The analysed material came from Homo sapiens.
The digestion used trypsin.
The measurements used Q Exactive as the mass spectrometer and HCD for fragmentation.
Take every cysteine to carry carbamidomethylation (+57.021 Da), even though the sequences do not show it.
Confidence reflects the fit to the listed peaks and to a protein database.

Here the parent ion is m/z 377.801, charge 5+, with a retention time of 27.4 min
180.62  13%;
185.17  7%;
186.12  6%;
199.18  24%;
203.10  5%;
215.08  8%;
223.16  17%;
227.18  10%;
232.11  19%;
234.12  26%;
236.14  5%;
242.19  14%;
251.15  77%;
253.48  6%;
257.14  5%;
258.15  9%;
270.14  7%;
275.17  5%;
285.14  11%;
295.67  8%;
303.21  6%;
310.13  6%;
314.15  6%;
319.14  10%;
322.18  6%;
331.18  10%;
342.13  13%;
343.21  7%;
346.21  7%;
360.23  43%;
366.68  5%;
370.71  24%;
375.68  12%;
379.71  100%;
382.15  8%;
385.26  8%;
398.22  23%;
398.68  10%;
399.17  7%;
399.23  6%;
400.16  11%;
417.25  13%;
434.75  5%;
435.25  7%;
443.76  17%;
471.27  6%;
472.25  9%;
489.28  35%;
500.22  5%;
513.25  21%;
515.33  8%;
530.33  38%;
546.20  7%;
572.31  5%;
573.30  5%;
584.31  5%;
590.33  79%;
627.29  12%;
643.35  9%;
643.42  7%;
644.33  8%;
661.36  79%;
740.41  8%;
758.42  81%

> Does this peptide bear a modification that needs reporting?
No reportable modification.

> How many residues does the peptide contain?
Length: 16 residues.

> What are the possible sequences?
LHFDNCVLKPATEGKR (0.99)

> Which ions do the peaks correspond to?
[(180.62, "y3^2"), (186.12, "internal GK"), (223.16, "a2"), (236.14, "y4-H2O^2"), (242.19, "internal LK"), (251.15, "b2"), (253.48, "y7^3"), (257.14, "internal HF-CO"), (270.14, "internal PAT"), (285.14, "internal HF"), (295.67, "y5^2"), (303.21, "y2"), (314.15, "b5^2"), (322.18, "y6-H2O^2"), (331.18, "y6^2"), (343.21, "y3-NH3"), (360.23, "y3"), (370.71, "y7-H2O^2"), (379.71, "y7^2"), (398.22, "b3"), (400.16, "internal HFD"), (434.75, "y8-H2O^2"), (435.25, "y8-NH3^2"), (443.76, "y8^2"), (471.27, "y4-H2O"), (472.25, "y4-NH3"), (489.28, "y4"), (513.25, "b4"), (572.31, "y5-H2O"), (573.30, "y5-NH3"), (584.31, "internal PATEGK"), (590.33, "y5"), (627.29, "b5"), (643.35, "y6-H2O"), (644.33, "y6-NH3"), (661.36, "y6"), (740.41, "y7-H2O"), (758.42, "y7")]

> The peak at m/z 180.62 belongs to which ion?
What appears at m/z 180.62 is y3^2, namely the last 3 residues (GKR), charge 2+.

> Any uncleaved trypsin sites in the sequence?
Missed cleavage count: 1; located after K15.